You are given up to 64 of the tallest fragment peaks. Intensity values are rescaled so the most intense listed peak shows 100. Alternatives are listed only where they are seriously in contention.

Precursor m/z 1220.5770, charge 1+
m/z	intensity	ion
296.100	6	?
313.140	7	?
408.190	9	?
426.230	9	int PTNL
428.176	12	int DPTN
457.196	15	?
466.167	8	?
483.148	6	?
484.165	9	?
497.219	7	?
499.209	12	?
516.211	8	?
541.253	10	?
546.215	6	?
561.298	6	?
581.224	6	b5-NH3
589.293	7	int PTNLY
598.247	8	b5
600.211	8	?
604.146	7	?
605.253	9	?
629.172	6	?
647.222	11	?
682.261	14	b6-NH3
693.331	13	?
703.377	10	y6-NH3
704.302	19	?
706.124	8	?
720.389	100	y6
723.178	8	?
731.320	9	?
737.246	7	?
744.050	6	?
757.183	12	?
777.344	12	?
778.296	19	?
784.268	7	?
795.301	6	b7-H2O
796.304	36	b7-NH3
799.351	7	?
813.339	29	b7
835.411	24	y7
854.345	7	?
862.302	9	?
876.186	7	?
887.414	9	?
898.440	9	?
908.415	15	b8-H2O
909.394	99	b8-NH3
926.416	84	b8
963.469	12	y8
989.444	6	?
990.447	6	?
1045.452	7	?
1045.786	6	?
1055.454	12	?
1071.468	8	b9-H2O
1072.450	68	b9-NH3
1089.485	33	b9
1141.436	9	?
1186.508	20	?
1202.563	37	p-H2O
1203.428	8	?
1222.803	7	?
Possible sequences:
- QEQDPTNLYI, probability 99%
Chemical formula: C53H81N13O20
Backbone bonds with an ion: 7 of 9
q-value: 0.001
Order taken from the database: Q1-E2, T6-N7

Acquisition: Source species: Homo sapiens. The sample: material: pleural effusion cells; clinical group: epithelioid malignant pleural mesothelioma; extract: HLA class I peptides (W6/32 immunoprecipitation). No enzymatic digestion preceded the measurement of these peptides. Analysis was carried out on Bruker Daltonics timsTOF series.